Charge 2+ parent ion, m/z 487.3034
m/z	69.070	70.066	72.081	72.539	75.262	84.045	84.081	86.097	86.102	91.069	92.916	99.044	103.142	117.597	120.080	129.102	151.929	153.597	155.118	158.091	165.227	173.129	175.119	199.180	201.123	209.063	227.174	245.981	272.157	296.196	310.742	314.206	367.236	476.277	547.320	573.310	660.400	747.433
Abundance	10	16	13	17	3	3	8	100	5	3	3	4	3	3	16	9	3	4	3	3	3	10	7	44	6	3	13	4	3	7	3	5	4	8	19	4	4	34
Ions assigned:
m/z 86.097: L/I immonium
m/z 158.091: y1-NH3
m/z 173.129: internal-LS-CO
m/z 175.119: y1
m/z 199.180: a2
m/z 201.123: internal-LS
m/z 227.174: b2
m/z 272.157: internal-SIA
m/z 296.196: b3-H2O
m/z 314.206: b3
m/z 476.277: y4
m/z 547.320: y5
m/z 660.400: y6
m/z 747.433: y7
First choice: LLSIALTSR
Posterior probability: 99%
Elemental formula: C43H80N12O13
Intensity explained: 64%
Bonds covered: 5 of 8
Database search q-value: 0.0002
Protein's organism: Nitrospira moscoviensis
Measured neutral mass: 972.592 Da

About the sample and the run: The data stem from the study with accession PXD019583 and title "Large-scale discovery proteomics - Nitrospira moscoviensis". The sample was sourced from Nitrospira moscoviensis. Sample conditions: run type: fraction series; strain: M-1; genome: NZ_CP011801.1; material: cells; medium: NOB mineral salts medium with nitrite; setting: membrane bioreactor, steady state; extract: soluble protein fraction, high pH reversed-phase fractionated; fraction: high pH fraction 7. Proteolytic enzyme: trypsin. Instrument = Q Exactive.